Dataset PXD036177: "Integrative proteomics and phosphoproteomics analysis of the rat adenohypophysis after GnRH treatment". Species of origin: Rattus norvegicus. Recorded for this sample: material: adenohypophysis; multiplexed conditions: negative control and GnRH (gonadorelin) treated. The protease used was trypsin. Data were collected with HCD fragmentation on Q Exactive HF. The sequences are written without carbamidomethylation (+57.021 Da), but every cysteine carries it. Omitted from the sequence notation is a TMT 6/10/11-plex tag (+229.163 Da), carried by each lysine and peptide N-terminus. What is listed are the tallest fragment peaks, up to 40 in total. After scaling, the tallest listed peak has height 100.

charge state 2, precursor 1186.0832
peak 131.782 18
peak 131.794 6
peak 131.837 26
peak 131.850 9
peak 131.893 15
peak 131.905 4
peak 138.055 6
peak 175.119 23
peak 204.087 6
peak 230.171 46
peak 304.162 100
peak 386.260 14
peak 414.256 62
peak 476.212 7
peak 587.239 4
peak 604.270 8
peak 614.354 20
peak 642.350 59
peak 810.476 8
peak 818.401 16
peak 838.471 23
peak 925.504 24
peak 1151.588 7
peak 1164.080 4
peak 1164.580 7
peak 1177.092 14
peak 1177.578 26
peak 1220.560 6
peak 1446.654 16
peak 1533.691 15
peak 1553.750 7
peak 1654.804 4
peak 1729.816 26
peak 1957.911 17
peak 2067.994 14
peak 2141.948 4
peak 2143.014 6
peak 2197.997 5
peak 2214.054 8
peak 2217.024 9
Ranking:
1) PSPMPVSPECLETLQGDER - 99%
Molecular formula: C97[13C]4H164N25[15N]O35S2
Precursor error: +5.1 ppm
Matched intensity: 74%
Backbone bonds with an ion: 11 of 18
Protein's organism: Rattus norvegicus
Stretches of unproven order: P1-S2, P3-M4, P5-V6, P8-E9, C10-E12, G16-D17
Fragment annotation: 175.119 is y1+, 230.171 is cleaved tag, 304.162 is y2+, 386.260 is a2+, 414.256 is b2+, 476.212 is y4+, 587.239 is y5-NH3+, 604.270 is y5+, 614.354 is a4+, 642.350 is b4+, 810.476 is a6+, 818.401 is y7+, 838.471 is b6+, 925.504 is b7+, 1220.560 is y10+, 1446.654 is y12+, 1533.691 is y13+, 1553.750 is b12+, 1654.804 is b13+, 1729.816 is y15+, 1957.911 is y17+, 2067.994 is b17+